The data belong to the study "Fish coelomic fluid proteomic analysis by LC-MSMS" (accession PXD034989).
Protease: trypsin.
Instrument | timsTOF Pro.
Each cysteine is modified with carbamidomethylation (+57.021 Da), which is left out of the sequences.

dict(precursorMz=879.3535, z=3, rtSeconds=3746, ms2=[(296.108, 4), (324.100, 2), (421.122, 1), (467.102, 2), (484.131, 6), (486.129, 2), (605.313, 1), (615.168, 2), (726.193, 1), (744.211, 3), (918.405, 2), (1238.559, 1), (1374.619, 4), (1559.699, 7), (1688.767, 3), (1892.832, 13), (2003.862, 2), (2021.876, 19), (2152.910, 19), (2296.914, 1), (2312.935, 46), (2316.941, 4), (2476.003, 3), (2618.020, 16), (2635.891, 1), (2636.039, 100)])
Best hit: CYCMEGFEGQHCETEIEESLK
How sure: secure, 99%
Modifications: only the fixed ones; Chemical formula: C108H162N28O41S4; Theoretical neutral mass: 2635.0335 Da; Intensity explained: 89%; Backbone bonds with an ion: 9 of 20; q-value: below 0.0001; Observed mass: 2635.039 Da; Residues the ladder does not order: F7-E8, G9-Q10, H11-I16, E17-K21
Explained peaks: parent = 2636.039; y19 = 2312.935; y17 = 2021.876; y18 = 2152.910; y16 = 1892.832; y13 = 1559.699; b3 = 484.131; a2 = 296.108; y11 = 1374.619; b5 = 744.211; y20 = 2476.003; b2 = 324.100; y17-H2O = 2003.862; b4 = 615.168; y15++ = 918.405; y5 = 605.313; int CME = 421.122; b5-H2O = 726.193